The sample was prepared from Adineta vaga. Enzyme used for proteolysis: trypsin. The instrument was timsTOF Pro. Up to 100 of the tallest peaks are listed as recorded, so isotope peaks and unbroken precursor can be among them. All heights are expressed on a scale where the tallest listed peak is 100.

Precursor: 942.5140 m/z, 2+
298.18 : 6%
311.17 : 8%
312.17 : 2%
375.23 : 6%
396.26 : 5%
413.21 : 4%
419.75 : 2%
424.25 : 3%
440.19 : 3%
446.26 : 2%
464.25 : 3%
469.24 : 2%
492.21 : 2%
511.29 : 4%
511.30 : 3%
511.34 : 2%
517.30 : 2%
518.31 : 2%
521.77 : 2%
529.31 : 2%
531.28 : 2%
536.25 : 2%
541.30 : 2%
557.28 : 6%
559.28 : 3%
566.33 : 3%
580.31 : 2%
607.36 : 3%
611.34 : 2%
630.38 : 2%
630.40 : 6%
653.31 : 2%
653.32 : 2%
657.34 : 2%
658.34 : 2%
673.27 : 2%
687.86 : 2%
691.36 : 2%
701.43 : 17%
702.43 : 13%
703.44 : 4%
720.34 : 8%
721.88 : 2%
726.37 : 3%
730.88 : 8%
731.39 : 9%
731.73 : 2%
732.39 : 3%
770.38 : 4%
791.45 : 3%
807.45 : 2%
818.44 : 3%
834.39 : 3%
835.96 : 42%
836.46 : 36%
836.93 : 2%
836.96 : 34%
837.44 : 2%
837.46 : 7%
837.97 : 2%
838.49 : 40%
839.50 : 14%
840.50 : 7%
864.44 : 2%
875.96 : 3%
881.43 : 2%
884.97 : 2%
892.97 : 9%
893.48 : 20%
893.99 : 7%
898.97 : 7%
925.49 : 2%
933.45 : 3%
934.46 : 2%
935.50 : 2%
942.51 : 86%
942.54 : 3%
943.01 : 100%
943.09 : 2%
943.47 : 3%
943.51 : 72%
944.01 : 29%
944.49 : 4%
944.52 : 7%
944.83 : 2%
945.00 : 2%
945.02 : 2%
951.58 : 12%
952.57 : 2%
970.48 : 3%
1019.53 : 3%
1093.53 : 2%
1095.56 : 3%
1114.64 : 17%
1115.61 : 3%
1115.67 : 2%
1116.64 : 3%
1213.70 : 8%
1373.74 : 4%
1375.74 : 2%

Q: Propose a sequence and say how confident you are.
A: VNPISC(cam)VYIHALAATVR (99%)

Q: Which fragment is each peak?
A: 298.18 PIS internal, 311.17 b3, 375.23 y3, 396.26 a4, 419.75 y8^2, 424.25 b4, 511.29 b5, 517.30 y5, 557.28 PISC(cam)V internal, 607.36 y11^2, 630.40 y6, 653.31 b6-18, 701.43 y7, 702.43 y7 M+1, 703.44 y7 M+2, 720.34 PISC(cam)VY internal, 721.88 y13-18^2, 730.88 y13^2, 770.38 b7, 835.96 y15^2, 836.46 y15^2 M+1, 836.96 y15^2 M+2, 837.46 y15^2 M+3, 838.49 y8, 839.50 y8 M+1, 840.50 y8 M+2, 892.97 y16^2, 893.48 y16^2 M+1, 893.99 y16^2 M+2, 933.45 b8, 934.46 b8 M+1, 942.51 precursor^2, 943.01 precursor^2 M+1, 943.51 precursor^2 M+2, 944.01 precursor^2 M+3, 951.58 y9, 952.57 y9 M+1, 1114.64 y10, 1213.70 y11, 1373.74 y12

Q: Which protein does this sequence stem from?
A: Adenylosuccinate lyase C-terminal domain-containing protein (XAT740_LOCUS1822, A0A813R885, Adineta ricciae), residues 302 to 318; it is shared, with other genes numbering 3.